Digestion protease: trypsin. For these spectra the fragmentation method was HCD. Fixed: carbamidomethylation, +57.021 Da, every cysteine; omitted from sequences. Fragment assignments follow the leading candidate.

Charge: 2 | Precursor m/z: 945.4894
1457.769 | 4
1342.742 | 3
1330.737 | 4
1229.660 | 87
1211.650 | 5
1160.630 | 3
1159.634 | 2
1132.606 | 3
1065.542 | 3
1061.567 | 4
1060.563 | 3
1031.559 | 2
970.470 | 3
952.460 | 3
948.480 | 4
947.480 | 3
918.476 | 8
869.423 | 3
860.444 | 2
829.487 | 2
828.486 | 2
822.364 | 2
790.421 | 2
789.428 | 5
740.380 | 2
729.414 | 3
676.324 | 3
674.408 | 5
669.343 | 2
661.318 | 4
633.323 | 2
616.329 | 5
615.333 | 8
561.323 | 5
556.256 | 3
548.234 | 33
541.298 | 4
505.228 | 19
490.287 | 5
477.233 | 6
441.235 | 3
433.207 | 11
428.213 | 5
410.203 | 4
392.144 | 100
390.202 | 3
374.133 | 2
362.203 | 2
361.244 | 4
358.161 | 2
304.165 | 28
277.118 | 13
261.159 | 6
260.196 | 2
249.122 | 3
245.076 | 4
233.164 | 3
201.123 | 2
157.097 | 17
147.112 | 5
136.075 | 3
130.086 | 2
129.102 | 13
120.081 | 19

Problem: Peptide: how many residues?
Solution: It has 16 residues.

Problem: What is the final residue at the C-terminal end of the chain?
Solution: Lysine, symbol K.

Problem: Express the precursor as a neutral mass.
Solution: Neutral mass = 2 × (m/z − 1.00728) = 1888.964 Da.

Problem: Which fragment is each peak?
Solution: 147.112 (y1 +K), 260.196 (y2 +L), 361.244 (y3 +T), 490.287 (y4 +E), 561.323 (y5 +A), 674.408 (y6 +L), 789.428 (y7 +D), 918.476 (y8 +E), 1031.559 (y9 +L), 1132.606 (y10 +T), 1229.660 (y11 +P), 615.333 (y11^2), 1342.742 (y12 +I), 1457.769 (y13 +D), 157.097 (b1 +(carb)-I), 304.165 (b2 +F), 433.207 (b3 +E), 548.234 (b4 +D), 661.318 (b5 +I), 130.086 (y1-17), 1211.650 (y11-18), 129.102 (a1), 633.323 (a5), 245.076 (ED internal), 249.122 (FE-28 internal), 277.118 (FE internal), 358.161 (EDI internal), 374.133 (FED-18 internal), 392.144 (FED internal), 441.235 (PTLE internal), 505.228 (FEDI internal), 556.256 (PTLED internal), 669.343 (PTLEDL internal), 120.081 (immonium F)

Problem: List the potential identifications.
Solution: (carb)-IFEDIPTLEDLAETLK, 99%

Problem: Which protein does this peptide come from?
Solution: Gamma-interferon-inducible protein 16 (IFI16, Q16666), residues 68 to 83.

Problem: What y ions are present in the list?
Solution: y1, y2, y3, y4, y5, y6, y7, y8, y9, y10, y11, y12 and y13.

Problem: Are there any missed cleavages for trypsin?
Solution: No.

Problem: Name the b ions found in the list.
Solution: b1, b2, b3, b4 and b5.